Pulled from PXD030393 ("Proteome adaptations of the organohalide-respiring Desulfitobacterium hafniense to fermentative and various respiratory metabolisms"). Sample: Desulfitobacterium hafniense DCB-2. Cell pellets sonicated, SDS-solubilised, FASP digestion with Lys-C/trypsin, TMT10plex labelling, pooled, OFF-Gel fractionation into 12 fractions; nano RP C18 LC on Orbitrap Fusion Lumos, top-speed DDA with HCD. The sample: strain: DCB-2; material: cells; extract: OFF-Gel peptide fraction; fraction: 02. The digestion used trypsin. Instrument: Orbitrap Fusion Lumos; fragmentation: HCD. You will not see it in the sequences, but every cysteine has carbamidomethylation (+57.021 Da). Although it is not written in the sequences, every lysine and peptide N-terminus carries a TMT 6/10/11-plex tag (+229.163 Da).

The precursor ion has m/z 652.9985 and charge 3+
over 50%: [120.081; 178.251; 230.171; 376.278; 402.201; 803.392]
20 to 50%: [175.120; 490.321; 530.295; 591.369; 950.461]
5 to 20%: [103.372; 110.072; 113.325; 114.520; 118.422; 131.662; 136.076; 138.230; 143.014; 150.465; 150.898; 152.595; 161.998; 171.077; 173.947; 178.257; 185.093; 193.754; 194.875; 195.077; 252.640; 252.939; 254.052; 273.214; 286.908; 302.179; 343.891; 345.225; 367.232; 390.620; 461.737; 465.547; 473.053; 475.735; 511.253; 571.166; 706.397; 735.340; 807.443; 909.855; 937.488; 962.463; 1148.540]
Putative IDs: {"HYTGDFAETDTNK": "99%"}
PTMs: only the fixed ones
Elemental formula: C80[13C]8H131N19[15N]2O29
Mass error: +5.4 ppm
Explained intensity: 54%
From protein: Basic membrane lipoprotein (Dhaf_2259, B8FSS9)
Location: 218-230
Taxon: Desulfitobacterium hafniense
Measured neutral mass: 1955.974 Da
Peptide ends: one end was not made by the enzyme
Stretches of unproven order: T3-D5
Assigned peaks: [(376.28, "y1 +K"), (490.32, "y2 +N"), (591.37, "y3 +T"), (706.40, "y4 +D"), (807.44, "y5 +T"), (367.23, "b1 +H"), (530.30, "b2 +Y"), (803.39, "b5 +TGD"), (402.20, "b5++"), (950.46, "b6 +F"), (475.74, "b6++"), (511.25, "b7++ +A"), (110.07, "H immonium"), (120.08, "F immonium"), (136.08, "Y immonium"), (230.17, "cleaved tag")]